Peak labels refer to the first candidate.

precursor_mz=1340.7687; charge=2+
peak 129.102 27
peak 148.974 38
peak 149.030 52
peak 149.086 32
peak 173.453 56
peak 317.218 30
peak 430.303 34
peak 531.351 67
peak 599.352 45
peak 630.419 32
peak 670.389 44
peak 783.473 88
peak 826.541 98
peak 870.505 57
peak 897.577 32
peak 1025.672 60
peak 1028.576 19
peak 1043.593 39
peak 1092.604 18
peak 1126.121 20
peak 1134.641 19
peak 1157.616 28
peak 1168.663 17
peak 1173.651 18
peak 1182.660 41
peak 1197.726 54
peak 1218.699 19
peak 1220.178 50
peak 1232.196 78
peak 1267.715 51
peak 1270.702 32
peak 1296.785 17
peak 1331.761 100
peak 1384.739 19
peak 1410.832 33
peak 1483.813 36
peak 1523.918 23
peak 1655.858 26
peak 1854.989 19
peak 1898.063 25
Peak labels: 317.218 [y3 +VAK], 430.303 [y4 +L], 531.351 [y5 +T], 630.419 [y6 +V], 826.541 [y8 +PV], 897.577 [y9 +A], 1025.672 [y10 +K], 1197.726 [y12 +GD], 1296.785 [y13 +V], 1410.832 [y14 +N], 1523.918 [y15 +I], 1898.063 [y19], 1134.641 [y23++], 1220.178 [y25++ +GN], 599.352 [b6], 670.389 [b7 +A], 783.473 [b8 +L], 870.505 [b9 +S], 1028.576 [b11 +GT], 1157.616 [b12 +E], 1270.702 [b13 +I], 1384.739 [b14 +N], 1483.813 [b15 +V], 1655.858 [b17 +GD], 1854.989 [b19 +KA], 1126.121 [b23++], 1182.660 [b24++ +L], 1232.196 [b25++ +V], 1267.715 [b26++ +A], 129.102 [y1-H2O], 1173.651 [b24-H2O++], 1331.761 [prec-H2O++]
Hits:
1. LKGNSVALSGTEINVGDKAPVVTLVAK (confident)
Modifications: none | Elemental formula: C118H206N32O38 | Monoisotopic mass: 2679.5171 Da | Error: +2.2 ppm | Matched intensity: 83% | Protein match: Thiol peroxidase (tpx, A0AA86E3E9) | Location: 6-32 | Neutral mass: 2679.523 Da | Order not fixed by the main ion series: L1-K2, G3-N4, S5-V6, G10-T11, G16-D17, P20-V21

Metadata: The study covers Sulfurospirillum multivorans and Sulfurospirillum cavolei NBRC 109482. Conditions of this sample: material: cells; extract: crude extract, short SDS gel cleanup. Peptides were generated by digestion with trypsin. Fragmentation was carried out by HCD, with Orbitrap Fusion as the instrument.